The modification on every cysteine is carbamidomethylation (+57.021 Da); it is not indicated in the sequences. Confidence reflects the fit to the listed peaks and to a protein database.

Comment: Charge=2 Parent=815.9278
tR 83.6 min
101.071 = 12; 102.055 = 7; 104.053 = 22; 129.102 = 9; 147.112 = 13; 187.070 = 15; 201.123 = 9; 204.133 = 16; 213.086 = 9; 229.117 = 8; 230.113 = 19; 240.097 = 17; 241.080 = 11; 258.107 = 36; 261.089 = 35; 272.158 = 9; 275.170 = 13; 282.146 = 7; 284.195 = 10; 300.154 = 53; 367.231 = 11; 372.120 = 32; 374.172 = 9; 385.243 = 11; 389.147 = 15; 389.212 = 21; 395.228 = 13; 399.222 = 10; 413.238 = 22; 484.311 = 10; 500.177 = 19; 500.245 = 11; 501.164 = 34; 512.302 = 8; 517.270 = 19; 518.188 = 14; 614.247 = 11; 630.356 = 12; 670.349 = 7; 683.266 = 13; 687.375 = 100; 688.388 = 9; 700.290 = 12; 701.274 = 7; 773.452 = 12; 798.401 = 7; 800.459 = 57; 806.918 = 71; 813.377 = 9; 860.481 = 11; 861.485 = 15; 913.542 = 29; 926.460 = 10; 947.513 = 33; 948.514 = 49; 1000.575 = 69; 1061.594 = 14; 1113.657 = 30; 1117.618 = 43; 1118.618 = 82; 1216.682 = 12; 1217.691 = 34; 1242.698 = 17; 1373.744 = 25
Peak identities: {"y7": 687.375, "prec-18(2+)": 806.918, "y10": 1000.575, "y8": 800.459, "b2": 258.107, "internal EM": 261.089, "b4-17": 501.164, "b3-17": 372.120, "y11": 1113.657, "y9": 913.542, "y13": 1373.744, "imm(M)": 104.053, "y4": 389.212, "a2": 230.113, "b4-18": 500.177, "y5": 517.270, "b2-18": 240.097, "y12": 1242.698, "y2": 204.133, "b3": 389.147, "b4": 518.188, "y1": 147.112, "y3": 275.170, "y6": 630.356, "b6-18": 700.290, "a1": 101.071, "y5-17": 500.245, "b5-17": 614.247, "b2-17": 241.080, "internal LIG": 284.195, "b8-18": 926.460, "b7-18": 813.377, "internal LS": 201.123, "y1-18": 129.102, "internal MEL": 374.172, "imm(E)": 102.055, "y7-17": 670.349, "b6-17": 701.274}
Assignment: QEMELSLIGLQNAGK
Est. probability: 99%
PTMs: none
Calculated monoisotopic mass: 1629.8396 Da
Precursor mass error: +0.9 ppm
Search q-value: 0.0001
Observed mass: 1629.841 Da
Residues whose order the peaks leave open: Q1-E2
Looks chimeric with: EGLLVGISSGAATAAAIK [z=2] - b2 187.070, b3 300.154, b4 413.238, b5 512.302, y9 773.452, y10 860.481, y11 947.513, y13 1117.618, y14 1216.682

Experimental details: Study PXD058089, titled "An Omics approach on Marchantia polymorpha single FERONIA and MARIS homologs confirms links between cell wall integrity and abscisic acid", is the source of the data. Species sampled: Marchantia polymorpha. Sample conditions: run type: fraction series; material: thallus with rhizoids; pooled conditions: Tak-1, Tak-2, Mpfer-1, Mpmri-1; extract: strong cation exchange fractionation; fraction: SCX fraction 6. Digestion: trypsin. MS instrument: Q Exactive Plus | fragmentation: HCD.